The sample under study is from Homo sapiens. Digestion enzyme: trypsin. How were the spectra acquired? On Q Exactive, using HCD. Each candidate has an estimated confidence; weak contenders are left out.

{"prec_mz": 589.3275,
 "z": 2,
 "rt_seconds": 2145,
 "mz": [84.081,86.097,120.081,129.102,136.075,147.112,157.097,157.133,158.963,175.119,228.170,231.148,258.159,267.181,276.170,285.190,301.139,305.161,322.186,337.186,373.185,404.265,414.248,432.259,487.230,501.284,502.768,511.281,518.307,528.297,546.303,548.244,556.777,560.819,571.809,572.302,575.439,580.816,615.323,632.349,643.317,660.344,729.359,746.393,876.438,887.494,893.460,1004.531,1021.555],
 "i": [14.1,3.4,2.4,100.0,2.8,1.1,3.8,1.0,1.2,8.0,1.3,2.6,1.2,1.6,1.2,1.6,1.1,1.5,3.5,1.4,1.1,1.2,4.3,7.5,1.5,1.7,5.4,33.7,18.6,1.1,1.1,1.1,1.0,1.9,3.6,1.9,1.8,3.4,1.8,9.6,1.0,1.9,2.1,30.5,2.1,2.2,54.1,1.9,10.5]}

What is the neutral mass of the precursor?
In daltons, 1176.640, from (m/z − 1.00728) × 2.

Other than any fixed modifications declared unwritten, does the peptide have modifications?
The answer is no.

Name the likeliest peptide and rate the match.
1. GVKFNNPVFR (confident)

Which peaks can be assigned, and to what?
129.102,a2
893.460,y7
511.281,y8++
746.393,y6
518.307,y4
84.081,immonium K-NH3
1021.555,y8
632.349,y5
175.119,y1
432.259,b4
502.768,y8-NH3++
414.248,b4-H2O
157.097,b2
322.186,y2
580.816,prec-NH3++
120.081,immonium F
876.438,y7-NH3
729.359,y6-NH3
1004.531,y8-NH3
660.344,b6
560.819,y9++
615.323,y5-NH3
501.284,y4-NH3
267.181,b3-H2O
285.190,b3
305.161,y2-NH3
228.170,internal VK
276.170,internal KF
404.265,a4
528.297,b5-H2O
546.303,b5
643.317,b6-NH3

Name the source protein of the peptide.
E3 ubiquitin-protein ligase RNF31 (RNF31, Q96EP0), residues 97 to 106.